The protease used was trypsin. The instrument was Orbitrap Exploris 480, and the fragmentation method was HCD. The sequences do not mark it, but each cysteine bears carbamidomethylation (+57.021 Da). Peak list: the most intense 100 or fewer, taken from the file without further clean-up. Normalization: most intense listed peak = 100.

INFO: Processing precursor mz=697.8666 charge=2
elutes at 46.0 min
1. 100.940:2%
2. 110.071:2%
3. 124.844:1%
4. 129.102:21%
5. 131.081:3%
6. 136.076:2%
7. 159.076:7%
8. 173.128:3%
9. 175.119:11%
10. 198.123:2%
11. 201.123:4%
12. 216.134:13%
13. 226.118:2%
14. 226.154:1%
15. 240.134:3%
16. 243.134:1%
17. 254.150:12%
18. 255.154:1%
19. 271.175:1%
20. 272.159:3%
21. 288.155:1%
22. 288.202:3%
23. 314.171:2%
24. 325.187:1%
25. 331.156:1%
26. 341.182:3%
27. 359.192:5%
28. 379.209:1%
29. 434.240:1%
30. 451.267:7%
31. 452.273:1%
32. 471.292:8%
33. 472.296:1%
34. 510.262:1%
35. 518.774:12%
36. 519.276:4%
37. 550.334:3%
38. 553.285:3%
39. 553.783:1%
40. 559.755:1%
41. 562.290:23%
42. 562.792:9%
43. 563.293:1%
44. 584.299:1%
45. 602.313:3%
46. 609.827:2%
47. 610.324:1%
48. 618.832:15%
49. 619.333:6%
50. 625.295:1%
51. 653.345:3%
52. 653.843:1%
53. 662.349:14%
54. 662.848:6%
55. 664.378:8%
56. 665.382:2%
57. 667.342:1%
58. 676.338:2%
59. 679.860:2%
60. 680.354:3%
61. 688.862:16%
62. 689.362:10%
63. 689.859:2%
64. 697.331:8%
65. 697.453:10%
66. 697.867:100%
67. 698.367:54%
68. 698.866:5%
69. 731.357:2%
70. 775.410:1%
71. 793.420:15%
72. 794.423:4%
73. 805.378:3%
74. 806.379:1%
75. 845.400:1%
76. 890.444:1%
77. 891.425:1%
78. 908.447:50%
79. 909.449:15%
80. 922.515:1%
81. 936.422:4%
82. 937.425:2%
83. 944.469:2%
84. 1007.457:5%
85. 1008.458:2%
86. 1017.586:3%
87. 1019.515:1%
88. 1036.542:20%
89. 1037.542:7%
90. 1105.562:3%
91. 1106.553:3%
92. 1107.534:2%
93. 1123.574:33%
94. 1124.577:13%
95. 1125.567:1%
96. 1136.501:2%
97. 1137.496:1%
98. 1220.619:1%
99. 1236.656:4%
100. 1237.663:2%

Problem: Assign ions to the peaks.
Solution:
mz,ion
175.119,y1
288.202,y2
451.267,y3
550.334,y4
664.378,y5
793.420,y6
908.447,y7
1036.542,y8
518.774,y8^2
1123.574,y9
562.290,y9^2
1236.656,y10
618.832,y10^2
662.349,y11^2
159.076,b2
272.159,b3
359.192,b4
602.313,b6
731.357,b7
845.400,b8
944.469,b9
1107.534,b10
1220.619,b11
271.175,y2-17
434.240,y3-17
775.410,y6-18
890.444,y7-18
891.425,y7-17
1019.515,y8-17
510.262,y8-17^2
1105.562,y9-18
1106.553,y9-17
553.285,y9-18^2
609.827,y10-18^2
653.345,y11-18^2
254.150,b3-18
341.182,b4-18
584.299,b6-18
131.081,a2
688.862,prec-18^2
697.867,prec^2
173.128,SL-28 internal
198.123,SK-18 internal
201.123,SL internal
216.134,SK internal
288.155,SLS internal
136.076,Imm-Y
255.154,b3-18 M+1
452.273,y3 M+1
519.276,y8^2 M+1
553.783,y9-18^2 M+1
562.792,y9^2 M+1
563.293,y9^2 M+2
610.324,y10-18^2 M+1
619.333,y10^2 M+1
653.843,y11-18^2 M+1
662.848,y11^2 M+1
665.382,y5 M+1
689.362,prec-18^2 M+1
689.859,prec-18^2 M+2
698.367,prec^2 M+1
698.866,prec^2 M+2
794.423,y6 M+1
909.449,y7 M+1
1037.542,y8 M+1
1124.577,y9 M+1
1237.663,y10 M+1

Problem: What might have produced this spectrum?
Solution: {"ASLSKDENVYLR": "confident, 99%"}

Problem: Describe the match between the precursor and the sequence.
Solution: Theoretical m/z = 697.8673, thus error = -1.1 ppm.

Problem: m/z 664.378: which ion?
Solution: mz=664.378; ion=y5; description=the last 5 residues (NVYLR), charge 1+